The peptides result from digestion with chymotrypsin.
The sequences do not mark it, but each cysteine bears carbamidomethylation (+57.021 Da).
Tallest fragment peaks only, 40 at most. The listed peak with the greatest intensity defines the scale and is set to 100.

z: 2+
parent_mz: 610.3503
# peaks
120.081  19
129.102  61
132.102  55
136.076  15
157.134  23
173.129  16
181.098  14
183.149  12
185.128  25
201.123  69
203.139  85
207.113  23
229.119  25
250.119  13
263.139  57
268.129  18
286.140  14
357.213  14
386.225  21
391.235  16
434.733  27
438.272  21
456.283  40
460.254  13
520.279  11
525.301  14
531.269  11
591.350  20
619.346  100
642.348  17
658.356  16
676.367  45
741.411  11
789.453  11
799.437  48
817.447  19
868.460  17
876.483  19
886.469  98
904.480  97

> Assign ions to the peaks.
y(1) +L at 132.10, y(2) +A at 203.14, b(2) +DI at 229.12, b(3) +K at 357.21, b(4) +V at 456.28, b(5) +Y at 619.35, b(7) +PT at 817.45, b(8) +S at 904.48, y(2)-H2O at 185.13, b(4)-H2O at 438.27, b(7)-H2O at 799.44, b(8)-H2O at 886.47, a(2) at 201.12, a(5) at 591.35, a(7) at 789.45, a(8) at 876.48, VY internal at 263.14, PTS-H2O internal at 268.13, PTS internal at 286.14, KVY internal at 391.24, imm Y at 136.08

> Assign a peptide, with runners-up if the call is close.
DIKVYPTSIAL (99%)